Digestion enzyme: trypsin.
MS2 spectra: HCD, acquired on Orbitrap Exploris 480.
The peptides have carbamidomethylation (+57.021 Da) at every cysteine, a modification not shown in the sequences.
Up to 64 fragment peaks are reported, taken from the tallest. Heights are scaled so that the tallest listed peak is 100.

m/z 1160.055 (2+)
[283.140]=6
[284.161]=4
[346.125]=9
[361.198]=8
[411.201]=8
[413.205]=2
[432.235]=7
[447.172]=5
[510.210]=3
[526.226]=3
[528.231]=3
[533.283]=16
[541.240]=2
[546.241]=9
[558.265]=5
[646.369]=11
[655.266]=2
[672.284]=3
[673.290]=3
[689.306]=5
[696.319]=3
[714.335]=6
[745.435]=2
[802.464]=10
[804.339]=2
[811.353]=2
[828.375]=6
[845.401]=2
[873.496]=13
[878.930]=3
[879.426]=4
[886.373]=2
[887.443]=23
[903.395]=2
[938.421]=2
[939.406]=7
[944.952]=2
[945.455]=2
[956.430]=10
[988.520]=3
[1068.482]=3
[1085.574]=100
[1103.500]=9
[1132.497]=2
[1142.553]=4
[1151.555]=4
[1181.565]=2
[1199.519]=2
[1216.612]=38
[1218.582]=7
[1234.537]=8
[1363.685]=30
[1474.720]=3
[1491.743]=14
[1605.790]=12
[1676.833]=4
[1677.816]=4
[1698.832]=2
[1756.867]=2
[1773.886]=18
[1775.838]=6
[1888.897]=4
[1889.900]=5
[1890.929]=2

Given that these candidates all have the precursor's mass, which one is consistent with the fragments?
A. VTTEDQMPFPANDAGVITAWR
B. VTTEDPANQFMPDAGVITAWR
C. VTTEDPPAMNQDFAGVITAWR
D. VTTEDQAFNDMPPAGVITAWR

Result: B, VTTEDPANQFMPDAGVITAWR. Matched b and y ions: 13 for A, 24 for B, 13 for C and 12 for D.

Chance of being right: 99%
What each peak is: y2 = 361.20; y3 = 432.24; y4 = 533.28; y5 = 646.37; y6 = 745.44; y7 = 802.46; y8 = 873.50; y9 = 988.52; y10 = 1085.57; y11 = 1216.61; y12 = 1363.69; y13 = 1491.74; y14 = 1605.79; y15 = 1676.83; y16 = 1773.89; y16++ = 887.44; y17 = 1888.90; y17++ = 944.95; b5 = 546.24; b7 = 714.34; b8 = 828.38; b9 = 956.43; b10 = 1103.50; b11 = 1234.54; y13-NH3 = 1474.72; y16-NH3 = 1756.87; y16-NH3++ = 878.93; b3-H2O = 284.16; b4-H2O = 413.21; b5-H2O = 528.23; b7-H2O = 696.32; b8-NH3 = 811.35; b9-H2O = 938.42; b9-NH3 = 939.41; precursor-NH3++ = 1151.56; int PAN = 283.14; int TED = 346.13; int PANQ = 411.20; int TTED = 447.17; int PANQF = 558.27; int PANQFM = 689.31; y16-NH3++ M+1 = 879.43; y17++ M+1 = 945.46; y17 M+1 = 1889.90